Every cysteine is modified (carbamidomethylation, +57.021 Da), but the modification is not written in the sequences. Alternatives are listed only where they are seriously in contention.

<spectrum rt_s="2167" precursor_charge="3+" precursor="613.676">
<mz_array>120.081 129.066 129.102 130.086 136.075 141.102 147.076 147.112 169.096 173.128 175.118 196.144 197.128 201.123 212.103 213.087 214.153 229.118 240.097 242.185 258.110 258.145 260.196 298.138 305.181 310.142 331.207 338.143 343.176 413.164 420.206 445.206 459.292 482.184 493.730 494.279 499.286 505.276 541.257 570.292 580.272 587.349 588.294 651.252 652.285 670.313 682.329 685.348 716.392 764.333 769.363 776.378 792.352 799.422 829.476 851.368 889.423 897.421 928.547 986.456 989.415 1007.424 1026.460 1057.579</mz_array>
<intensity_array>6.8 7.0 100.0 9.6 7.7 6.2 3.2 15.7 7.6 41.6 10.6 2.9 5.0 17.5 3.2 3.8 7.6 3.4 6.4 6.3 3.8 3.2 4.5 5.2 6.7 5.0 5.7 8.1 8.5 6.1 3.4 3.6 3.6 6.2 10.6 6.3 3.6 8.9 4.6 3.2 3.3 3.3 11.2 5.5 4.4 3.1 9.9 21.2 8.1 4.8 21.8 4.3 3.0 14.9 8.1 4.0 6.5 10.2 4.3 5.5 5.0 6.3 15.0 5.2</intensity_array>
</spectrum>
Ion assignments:
  147.112 y1+ +K
  260.196 y2+ +I
  459.292 y4+ +AQ
  587.349 y5+ +Q
  716.392 y6+ +E
  829.476 y7+ +L
  928.547 y8+ +V
  1057.579 y9+ +E
  799.422 y14++
  242.185 b2+ +LK
  129.102 y1-H2O+
  130.086 y1-NH3+
  197.128 b4-NH3++
Interpretation: LKPAEDKEVLEQAQIK 99%
PTMs: none | Formula: C81H139N21O27 | Calculated mass: 1838.0149 Da | Backbone bonds with an ion: 9 of 15 | Organism: Mus musculus | Order not fixed by the main ion series: L1-K2, P3-K7, A13-Q14

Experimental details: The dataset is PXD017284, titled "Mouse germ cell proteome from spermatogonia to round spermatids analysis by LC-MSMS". The sample is from Mus musculus. Experimental condition: material: male germ cells; fraction: fraction 1. Digestion was done with trypsin. Instrument used: Q Exactive HF. Fragmentation used: HCD.